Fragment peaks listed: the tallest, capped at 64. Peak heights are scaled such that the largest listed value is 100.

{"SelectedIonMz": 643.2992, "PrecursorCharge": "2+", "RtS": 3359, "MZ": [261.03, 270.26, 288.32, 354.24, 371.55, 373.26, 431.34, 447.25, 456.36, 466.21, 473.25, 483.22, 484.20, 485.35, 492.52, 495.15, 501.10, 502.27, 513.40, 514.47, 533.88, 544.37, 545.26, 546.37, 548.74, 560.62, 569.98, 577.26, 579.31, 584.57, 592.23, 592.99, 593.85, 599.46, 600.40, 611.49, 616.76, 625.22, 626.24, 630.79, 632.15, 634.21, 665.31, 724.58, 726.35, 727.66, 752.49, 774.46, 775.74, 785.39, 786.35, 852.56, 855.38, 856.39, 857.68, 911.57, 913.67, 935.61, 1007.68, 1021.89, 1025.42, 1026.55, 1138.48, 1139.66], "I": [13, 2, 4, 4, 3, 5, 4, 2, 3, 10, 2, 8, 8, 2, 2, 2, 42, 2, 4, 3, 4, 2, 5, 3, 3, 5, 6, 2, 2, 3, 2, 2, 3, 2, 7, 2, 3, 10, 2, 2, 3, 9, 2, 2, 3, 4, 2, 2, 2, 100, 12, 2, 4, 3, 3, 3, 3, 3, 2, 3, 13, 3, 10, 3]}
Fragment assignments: y2 (261.03); b3 (373.26); y4 (431.34); b5-H2O (483.22); b5-NH3 (484.20); b5-NH3 13C (485.35); b5 (501.10); b5 13C (502.27); parent-H2O++ (634.21); b7 (726.35); y7 (785.39); y7 13C (786.35); b8 (855.38); b10 (1025.42); b10 13C (1026.55); b11 (1138.48); b11 13C (1139.66)
Suggested sequence: NEEGAPQEGILE
Posterior probability: 99%
PTMs: none
Intensity explained: 62%
Protein: Alpha-synuclein (SNCA, P37840)
Residues: 103-114
Order taken from the database: N1-E3, G4-A5, P6-Q7, G9-I10

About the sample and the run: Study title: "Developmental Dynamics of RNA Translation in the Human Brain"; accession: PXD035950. The sample material stems from Homo sapiens. Recorded for this sample: material: cerebral cortex; time: prenatal. Digested with trypsin. For these measurements the instrument was LTQ Orbitrap Velos and fragmentation was done by CID. Fragments were measured at unit resolution, so match them within 0.5 m/z.